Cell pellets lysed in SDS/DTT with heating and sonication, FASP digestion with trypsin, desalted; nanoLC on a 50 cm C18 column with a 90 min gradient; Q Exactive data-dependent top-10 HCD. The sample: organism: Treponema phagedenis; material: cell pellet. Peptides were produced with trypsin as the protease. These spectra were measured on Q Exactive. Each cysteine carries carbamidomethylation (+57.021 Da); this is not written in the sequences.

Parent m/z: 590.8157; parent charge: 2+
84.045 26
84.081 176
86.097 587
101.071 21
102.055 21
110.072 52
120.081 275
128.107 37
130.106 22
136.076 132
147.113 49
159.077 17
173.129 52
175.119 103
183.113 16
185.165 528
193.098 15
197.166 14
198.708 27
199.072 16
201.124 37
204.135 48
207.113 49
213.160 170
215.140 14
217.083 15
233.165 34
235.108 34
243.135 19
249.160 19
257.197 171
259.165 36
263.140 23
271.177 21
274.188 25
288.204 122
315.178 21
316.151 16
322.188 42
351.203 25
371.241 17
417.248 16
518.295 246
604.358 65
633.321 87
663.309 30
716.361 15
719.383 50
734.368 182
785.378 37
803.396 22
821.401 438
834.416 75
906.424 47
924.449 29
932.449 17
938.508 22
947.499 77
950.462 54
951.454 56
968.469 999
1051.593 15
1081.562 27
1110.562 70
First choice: VIFSTDTELR [99%]
Modifications: none
Calculated monoisotopic mass: 1179.6136 Da
Error: +2.8 ppm
Share of listed intensity explained: 70%
Cleavages seen: 9 of 9
From protein: MBL fold metallo-hydrolase (FUT82_13275, A0A0B7GRV1)
Neutral mass: 1179.617 Da
Identified fragments:
84.045 26 imm(E-H2O)
84.081 176 n/a
86.097 587 imm(L/I)
101.071 21 n/a
102.055 21 imm(E)
110.072 52 n/a
120.081 275 imm(F)
128.107 37 n/a
130.106 22 n/a
136.076 132 n/a
147.113 49 n/a
159.077 17 n/a
173.129 52 n/a
175.119 103 y1
183.113 16 n/a
185.165 528 a2
193.098 15 n/a
197.166 14 n/a
198.708 27 n/a
199.072 16 TD-H2O internal
201.124 37 n/a
204.135 48 n/a
207.113 49 FS-CO internal
213.160 170 b2
215.140 14 EL-CO internal
217.083 15 TD internal
233.165 34 n/a
235.108 34 FS internal
243.135 19 EL internal
249.160 19 n/a
257.197 171 n/a
259.165 36 n/a
263.140 23 n/a
271.177 21 y2-NH3
274.188 25 n/a
288.204 122 y2
315.178 21 n/a
316.151 16 n/a
322.188 42 n/a
351.203 25 n/a
371.241 17 n/a
417.248 16 y3
518.295 246 y4
604.358 65 n/a
633.321 87 y5
663.309 30 n/a
716.361 15 y6-H2O
719.383 50 n/a
734.368 182 y6
785.378 37 n/a
803.396 22 y7-H2O
821.401 438 y7
834.416 75 n/a
906.424 47 n/a
924.449 29 n/a
932.449 17 n/a
938.508 22 n/a
947.499 77 n/a
950.462 54 y8-H2O
951.454 56 n/a
968.469 999 y8
1051.593 15 n/a
1081.562 27 y9
1110.562 70 n/a